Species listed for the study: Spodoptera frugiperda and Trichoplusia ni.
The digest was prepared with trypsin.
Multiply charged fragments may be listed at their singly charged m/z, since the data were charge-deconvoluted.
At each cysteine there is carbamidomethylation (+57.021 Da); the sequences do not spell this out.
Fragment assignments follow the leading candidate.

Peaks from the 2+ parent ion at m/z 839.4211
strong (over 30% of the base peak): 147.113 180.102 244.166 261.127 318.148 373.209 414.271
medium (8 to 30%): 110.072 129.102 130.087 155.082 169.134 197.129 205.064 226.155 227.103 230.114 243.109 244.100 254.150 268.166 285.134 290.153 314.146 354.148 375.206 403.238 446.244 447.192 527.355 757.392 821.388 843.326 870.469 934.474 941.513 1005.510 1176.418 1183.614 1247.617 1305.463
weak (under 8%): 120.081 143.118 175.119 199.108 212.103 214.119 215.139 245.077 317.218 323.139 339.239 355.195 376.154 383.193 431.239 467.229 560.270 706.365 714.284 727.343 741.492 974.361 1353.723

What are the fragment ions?
y1 147.113
y2 244.166
y3 375.206
y4 446.244
y6 706.365
y7 821.388
y8 934.474
y9 1005.510
y11 1247.617
b2 261.127
b3 318.148
y1-H2O 129.102
y1-NH3 130.087
y2-H2O 226.155
y7-CH4SO 757.392
y9-CH4SO 941.513
y11-CH4SO 1183.614
y13-CH4SO 1353.723
b2-CH4SO 197.129
b3-CH4SO 254.150
b7-NH3 727.343
a3 290.153
NQA internal 314.146
IDM[Oxidation] internal 376.154
AIDM[Oxidation] internal 447.192

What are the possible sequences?
LM[Oxidation]GINQAIDM[Oxidation]IAMPK
Estimated probability: 99%
Other candidates: none in contention

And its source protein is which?
Protein argonaute-2 isoform X1 (LOC118265413, A0A9R0F667, Spodoptera frugiperda), residues 833 to 847; the same sequence is also encoded elsewhere (other genes: 3).

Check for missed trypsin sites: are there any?
No.